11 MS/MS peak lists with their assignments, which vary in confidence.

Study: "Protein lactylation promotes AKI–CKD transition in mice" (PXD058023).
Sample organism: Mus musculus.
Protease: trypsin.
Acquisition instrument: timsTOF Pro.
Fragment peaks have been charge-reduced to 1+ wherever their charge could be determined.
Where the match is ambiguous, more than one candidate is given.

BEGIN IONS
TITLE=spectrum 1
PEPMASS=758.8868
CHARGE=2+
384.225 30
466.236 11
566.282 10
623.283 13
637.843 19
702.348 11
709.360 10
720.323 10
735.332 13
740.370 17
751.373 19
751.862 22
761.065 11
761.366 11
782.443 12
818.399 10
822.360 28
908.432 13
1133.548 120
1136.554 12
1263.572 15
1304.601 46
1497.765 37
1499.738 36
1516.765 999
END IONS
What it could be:
1. VLGNPK[hydroxyisobutyryl]SDEMNVK | about even, 40%
2. something unlisted | about even, 60%
Precursor neutral mass: 1515.759 Da
Peak labels:
384.23,b4
709.36,y12^2
735.33,y6
782.44,b7
822.36,y7
1133.55,y9
1304.60,y11
1516.77,precursor

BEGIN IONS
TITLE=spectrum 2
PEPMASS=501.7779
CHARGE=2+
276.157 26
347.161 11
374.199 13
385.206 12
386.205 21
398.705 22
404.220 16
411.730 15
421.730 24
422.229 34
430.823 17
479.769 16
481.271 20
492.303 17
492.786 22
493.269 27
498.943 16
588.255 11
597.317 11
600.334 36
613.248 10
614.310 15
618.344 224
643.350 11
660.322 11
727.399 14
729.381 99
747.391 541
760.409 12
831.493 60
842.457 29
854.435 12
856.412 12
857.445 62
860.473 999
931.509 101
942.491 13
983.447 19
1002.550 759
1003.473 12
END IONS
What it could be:
1. AALEK[hydroxyisobutyryl]QEK | highly likely, 90%
Elemental formula: C43H75N11O16 | Error: +1.9 ppm | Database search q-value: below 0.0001 | From protein: Charged multivesicular body protein 2b (Chmp2b, Q8BJF9) | Precursor neutral mass: 1001.541 Da
Peak labels:
276.16,y2
374.20,y5^2
385.21,b4
386.21,y3-H2O
404.22,y3
421.73,y6-H2O^2
422.23,y6-NH3^2
493.27,precursor-NH3^2
600.33,y4-H2O
618.34,y4
727.40,b6
729.38,y5-H2O
747.39,y5
842.46,y6-H2O
860.47,y6
931.51,y7
1002.55,precursor

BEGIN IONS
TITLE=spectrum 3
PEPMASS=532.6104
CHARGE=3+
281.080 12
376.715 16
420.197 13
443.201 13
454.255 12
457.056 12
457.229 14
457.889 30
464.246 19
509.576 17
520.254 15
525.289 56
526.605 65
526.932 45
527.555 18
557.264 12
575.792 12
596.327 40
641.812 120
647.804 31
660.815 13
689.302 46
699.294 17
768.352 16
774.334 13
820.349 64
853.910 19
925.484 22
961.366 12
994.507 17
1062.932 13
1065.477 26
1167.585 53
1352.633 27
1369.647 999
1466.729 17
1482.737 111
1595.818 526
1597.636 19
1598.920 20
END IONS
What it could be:
1. LLSDQNDK[hydroxyisobutyryl]AAHAAR | highly likely, 90%
Elemental formula: C66H110N22O24 | Error: +1.9 ppm | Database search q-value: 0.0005 | From protein: Lamin-B2 (Lmnb2, P21619) | Precursor neutral mass: 1594.809 Da
Peak labels:
454.26,y4
525.29,y5
526.61,precursor-H2O^3
526.93,precursor-NH3^3
596.33,y6
641.81,y11^2
768.35,b7-H2O
925.48,y8
1167.59,y10
1352.63,y12-NH3
1369.65,y12
1482.74,y13
1595.82,precursor

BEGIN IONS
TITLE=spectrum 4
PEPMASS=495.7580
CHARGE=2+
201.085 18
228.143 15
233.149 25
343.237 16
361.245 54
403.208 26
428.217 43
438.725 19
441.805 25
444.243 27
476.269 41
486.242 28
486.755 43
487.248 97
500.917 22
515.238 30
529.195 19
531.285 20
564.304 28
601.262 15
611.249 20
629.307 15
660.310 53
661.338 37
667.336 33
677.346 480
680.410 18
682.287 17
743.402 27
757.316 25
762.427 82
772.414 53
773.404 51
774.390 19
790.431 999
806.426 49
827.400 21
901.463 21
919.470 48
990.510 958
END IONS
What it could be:
1. AELNSDK[hydroxyisobutyryl]K | more likely than not, 75%
2. AELNSDKK[hydroxyisobutyryl] | less likely, 15%
From protein: AP-1 complex subunit beta-1 (Ap1b1, O35643) | Precursor neutral mass: 989.501 Da
Peak labels (first sequence):
201.09,b2
361.25,y2
428.22,b4
476.27,y3
486.76,precursor-H2O^2
487.25,precursor-NH3^2
515.24,b5
660.31,y5-NH3
677.35,y5
772.41,y6-H2O
773.40,y6-NH3
790.43,y6
901.46,y7-H2O
919.47,y7
990.51,precursor

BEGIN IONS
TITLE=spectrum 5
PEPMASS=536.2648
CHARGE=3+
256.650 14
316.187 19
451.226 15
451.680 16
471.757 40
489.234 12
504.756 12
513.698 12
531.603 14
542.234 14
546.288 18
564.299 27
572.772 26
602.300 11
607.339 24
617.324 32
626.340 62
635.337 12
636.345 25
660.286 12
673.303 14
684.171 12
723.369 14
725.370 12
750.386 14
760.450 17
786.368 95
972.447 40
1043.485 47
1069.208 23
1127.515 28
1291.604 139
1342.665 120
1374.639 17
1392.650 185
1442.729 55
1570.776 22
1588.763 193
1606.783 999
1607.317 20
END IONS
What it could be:
1. K[hydroxyisobutyryl]TFTAWC[Carbamidomethyl]NSHLR | highly likely, 90%
Elemental formula: C71H107N21O20S | Error: +0.2 ppm | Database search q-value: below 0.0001 | Precursor neutral mass: 1605.773 Da
Peak labels:
256.65,y4^2
316.19,b2
546.29,b4-H2O
564.30,b4
572.77,y9^2
617.32,b5-H2O
626.34,y5
635.34,b5
660.29,b10^2
786.37,y6
972.45,y7
1043.49,y8
1127.52,y9-NH3
1291.60,y10
1374.64,y11-H2O
1392.65,y11
1606.78,precursor

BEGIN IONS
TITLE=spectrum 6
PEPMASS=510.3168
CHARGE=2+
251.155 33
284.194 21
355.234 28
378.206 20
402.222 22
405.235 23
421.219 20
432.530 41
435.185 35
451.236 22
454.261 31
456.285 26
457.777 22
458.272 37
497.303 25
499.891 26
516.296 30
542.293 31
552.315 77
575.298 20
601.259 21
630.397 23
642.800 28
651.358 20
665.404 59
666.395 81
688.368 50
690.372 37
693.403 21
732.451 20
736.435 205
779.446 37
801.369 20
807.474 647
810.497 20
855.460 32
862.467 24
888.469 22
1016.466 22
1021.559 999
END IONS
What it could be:
1. LVAALYK[hydroxyisobutyryl]R | highly likely, 90%
Elemental formula: C48H82N12O12 | Error: +1.5 ppm | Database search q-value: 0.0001 | From protein: Lipoprotein lipase (Lpl, P11152) | Precursor neutral mass: 1018.619 Da
Peak labels:
284.19,b3
355.23,b4
552.32,y3
665.40,y4
736.44,y5
807.47,y6

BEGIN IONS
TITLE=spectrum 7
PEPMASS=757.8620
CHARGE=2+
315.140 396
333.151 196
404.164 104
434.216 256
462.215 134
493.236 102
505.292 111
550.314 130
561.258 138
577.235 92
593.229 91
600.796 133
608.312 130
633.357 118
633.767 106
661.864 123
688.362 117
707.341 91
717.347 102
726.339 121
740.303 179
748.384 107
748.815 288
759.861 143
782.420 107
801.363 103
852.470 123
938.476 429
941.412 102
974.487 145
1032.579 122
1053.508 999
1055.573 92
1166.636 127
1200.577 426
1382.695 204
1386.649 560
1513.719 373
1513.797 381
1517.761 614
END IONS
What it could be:
1. GAWFDYDLEK[hydroxyisobutyryl]GK | less likely, 25%
2. GAWFDYDLEKGK[hydroxyisobutyryl] | less likely, 10%
3. something unlisted | more likely than not, 65%
Precursor neutral mass: 1513.709 Da
Peak labels (first sequence):
315.14,b3
434.22,a4
462.22,b4
577.24,b5
600.80,y9^2
740.30,b6
938.48,y7
1053.51,y8
1200.58,y9
1386.65,y10

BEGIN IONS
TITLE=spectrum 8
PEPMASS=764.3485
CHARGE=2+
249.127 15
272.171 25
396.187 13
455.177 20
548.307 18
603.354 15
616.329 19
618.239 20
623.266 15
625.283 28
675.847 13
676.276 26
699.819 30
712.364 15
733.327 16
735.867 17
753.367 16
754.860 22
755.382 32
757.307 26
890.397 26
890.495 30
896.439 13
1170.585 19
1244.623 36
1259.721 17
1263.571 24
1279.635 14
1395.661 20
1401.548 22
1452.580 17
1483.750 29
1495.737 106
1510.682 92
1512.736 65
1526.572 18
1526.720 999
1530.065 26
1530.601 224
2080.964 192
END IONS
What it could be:
1. TFFNQK[hydroxyisobutyryl]C[Carbamidomethyl]EDPR | about even, 40%
2. something unlisted | about even, 60%
Precursor neutral mass: 1526.682 Da
Peak labels:
249.13,b2
272.17,y2
396.19,b3
676.28,y5
890.40,y6

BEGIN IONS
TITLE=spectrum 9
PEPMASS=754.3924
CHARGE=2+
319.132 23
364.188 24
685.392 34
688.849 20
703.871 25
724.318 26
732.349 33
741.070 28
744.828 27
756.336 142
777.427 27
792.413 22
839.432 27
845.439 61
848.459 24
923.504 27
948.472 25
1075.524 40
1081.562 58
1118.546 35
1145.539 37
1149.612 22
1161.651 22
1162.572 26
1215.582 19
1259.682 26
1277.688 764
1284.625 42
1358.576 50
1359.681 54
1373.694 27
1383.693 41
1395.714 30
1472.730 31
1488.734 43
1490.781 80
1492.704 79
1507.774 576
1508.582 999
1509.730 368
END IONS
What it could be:
1. TEPVTGFQKAMVK[Lactyl] | about even, 40%
2. something unlisted | about even, 60%
Precursor neutral mass: 1506.770 Da
Peak labels:
703.87,y12^2
732.35,b7
923.50,y7
1081.56,y9
1259.68,y11-H2O
1277.69,y11
1507.77,precursor

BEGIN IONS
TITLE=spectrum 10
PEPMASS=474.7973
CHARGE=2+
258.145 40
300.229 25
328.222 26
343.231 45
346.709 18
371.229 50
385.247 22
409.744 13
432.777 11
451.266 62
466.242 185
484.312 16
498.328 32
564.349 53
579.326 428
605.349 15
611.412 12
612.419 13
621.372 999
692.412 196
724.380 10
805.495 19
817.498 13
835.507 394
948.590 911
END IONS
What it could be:
1. IK[hydroxyisobutyryl]GILYR | highly likely, 90%
Elemental formula: C45H77N11O11 | Error: -0.4 ppm | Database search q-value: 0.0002 | From protein: ATP synthase F(1) complex subunit gamma, mitochondrial (Atp5f1c, Q91VR2) | Precursor neutral mass: 947.580 Da
Peak labels:
300.23,a2
328.22,b2
385.25,b3
409.74,y6-NH3^2
451.27,y3
498.33,b4
564.35,y4
611.41,b5
621.37,y5
835.51,y6
948.59,precursor

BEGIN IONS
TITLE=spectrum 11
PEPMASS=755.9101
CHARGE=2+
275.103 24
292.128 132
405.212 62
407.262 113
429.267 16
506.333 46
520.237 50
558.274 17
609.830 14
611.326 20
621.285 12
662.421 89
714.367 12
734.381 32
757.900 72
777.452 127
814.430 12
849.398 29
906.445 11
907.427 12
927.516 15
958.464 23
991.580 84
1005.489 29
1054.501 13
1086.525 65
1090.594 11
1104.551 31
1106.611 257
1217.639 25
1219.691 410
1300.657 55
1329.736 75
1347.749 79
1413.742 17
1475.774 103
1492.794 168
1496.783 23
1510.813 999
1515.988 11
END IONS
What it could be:
1. YQLDK[hydroxyisobutyryl]DGVVLFK | highly likely, 90%
Elemental formula: C71H111N15O21 | Error: -1.5 ppm | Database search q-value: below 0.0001 | From protein: Protein disulfide-isomerase (P4hb, P09103) | Precursor neutral mass: 1509.806 Da
Peak labels:
275.10,b2-NH3
292.13,b2
405.21,b3
407.26,y3
506.33,y4
520.24,b4
558.27,LDK[hydroxyisobutyryl]D internal
662.42,y6
777.45,y7
849.40,b6
991.58,y8
1005.49,b8
1104.55,b9
1106.61,y9
1217.64,b10
1219.69,y10
1329.74,y11-H2O
1347.75,y11
1510.81,precursor